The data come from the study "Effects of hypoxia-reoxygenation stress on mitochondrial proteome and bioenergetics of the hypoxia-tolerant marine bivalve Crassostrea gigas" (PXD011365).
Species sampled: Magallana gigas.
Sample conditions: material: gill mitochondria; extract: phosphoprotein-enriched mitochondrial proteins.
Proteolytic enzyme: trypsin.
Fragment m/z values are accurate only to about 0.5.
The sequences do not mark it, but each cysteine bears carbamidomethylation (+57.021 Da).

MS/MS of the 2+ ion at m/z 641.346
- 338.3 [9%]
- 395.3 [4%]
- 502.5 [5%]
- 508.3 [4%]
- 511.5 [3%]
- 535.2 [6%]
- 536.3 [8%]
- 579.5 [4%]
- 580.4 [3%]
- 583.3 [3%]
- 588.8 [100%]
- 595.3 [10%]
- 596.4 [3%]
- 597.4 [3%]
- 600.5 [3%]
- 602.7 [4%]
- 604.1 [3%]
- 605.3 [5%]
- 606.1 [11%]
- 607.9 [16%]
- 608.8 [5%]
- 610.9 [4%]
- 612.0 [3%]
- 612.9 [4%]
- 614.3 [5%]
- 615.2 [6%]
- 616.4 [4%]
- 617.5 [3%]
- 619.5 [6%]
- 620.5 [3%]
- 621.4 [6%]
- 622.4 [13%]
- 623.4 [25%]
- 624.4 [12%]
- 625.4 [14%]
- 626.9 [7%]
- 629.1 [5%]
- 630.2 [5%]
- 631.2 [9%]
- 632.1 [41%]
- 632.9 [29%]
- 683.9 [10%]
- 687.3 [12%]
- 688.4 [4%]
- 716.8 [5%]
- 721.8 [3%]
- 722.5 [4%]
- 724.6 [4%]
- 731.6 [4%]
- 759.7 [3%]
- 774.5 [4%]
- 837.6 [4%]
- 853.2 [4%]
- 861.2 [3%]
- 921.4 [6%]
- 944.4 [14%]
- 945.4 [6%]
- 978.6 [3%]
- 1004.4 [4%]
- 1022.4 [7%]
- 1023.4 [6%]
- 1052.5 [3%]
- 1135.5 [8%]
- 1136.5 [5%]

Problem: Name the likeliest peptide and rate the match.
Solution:
  RSQSVESFTLK (0.99)

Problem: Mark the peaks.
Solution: [(508.3, "y4"), (595.3, "y5"), (596.4, "y5 isotope"), (632.1, "parent-H2O++"), (687.3, "b6"), (688.4, "b6 isotope"), (774.5, "b7"), (921.4, "b8"), (1004.4, "b9-H2O"), (1022.4, "b9"), (1135.5, "b10"), (1136.5, "b10 isotope")]